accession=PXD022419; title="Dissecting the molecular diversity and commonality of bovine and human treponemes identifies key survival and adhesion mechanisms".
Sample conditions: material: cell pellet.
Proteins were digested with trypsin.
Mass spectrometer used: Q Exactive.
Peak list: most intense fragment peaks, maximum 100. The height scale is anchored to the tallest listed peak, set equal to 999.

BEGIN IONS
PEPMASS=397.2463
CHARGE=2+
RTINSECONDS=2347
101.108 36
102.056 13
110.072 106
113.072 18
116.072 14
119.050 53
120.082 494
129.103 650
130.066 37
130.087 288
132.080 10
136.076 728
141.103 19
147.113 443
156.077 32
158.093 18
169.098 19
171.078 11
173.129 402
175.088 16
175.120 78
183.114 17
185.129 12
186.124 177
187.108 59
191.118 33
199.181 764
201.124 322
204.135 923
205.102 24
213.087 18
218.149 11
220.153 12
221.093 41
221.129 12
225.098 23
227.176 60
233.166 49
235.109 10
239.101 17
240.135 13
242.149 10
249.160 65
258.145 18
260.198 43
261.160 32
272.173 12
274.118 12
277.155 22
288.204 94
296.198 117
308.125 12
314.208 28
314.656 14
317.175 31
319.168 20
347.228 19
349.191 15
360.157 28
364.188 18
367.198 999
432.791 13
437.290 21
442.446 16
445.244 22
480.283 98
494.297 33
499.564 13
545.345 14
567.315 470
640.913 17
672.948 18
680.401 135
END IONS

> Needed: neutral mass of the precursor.
Mass (neutral) 792.478 Da, computed as (m/z − 1.00728) × 2.

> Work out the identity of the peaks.
imm(K) = 101.11, y_1-H2O = 129.10, y_1-NH3 = 130.09, imm(Y) = 136.08, y_1 = 147.11, int IS-CO = 173.13, int IS-H2O = 183.11, y_2-H2O = 186.12, y_2-NH3 = 187.11, a_2 = 199.18, int IS = 201.12, y_2 = 204.14, int YG = 221.09, b_2 = 227.18, int LY-CO = 249.16, int LY = 277.16, b_3-H2O = 296.20, b_3 = 314.21, int SLY = 364.19, y_3 = 367.20, y_4 = 480.28, y_5 = 567.32, y_6 = 680.40

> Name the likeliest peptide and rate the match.
1. IISLYGK [99%]

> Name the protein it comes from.
Transglutaminase-like domain-containing protein (FUT82_03950, A0AAE6IRW0, Treponema phagedenis), residues 155 to 161; the same sequence is also encoded elsewhere (other genes: 1).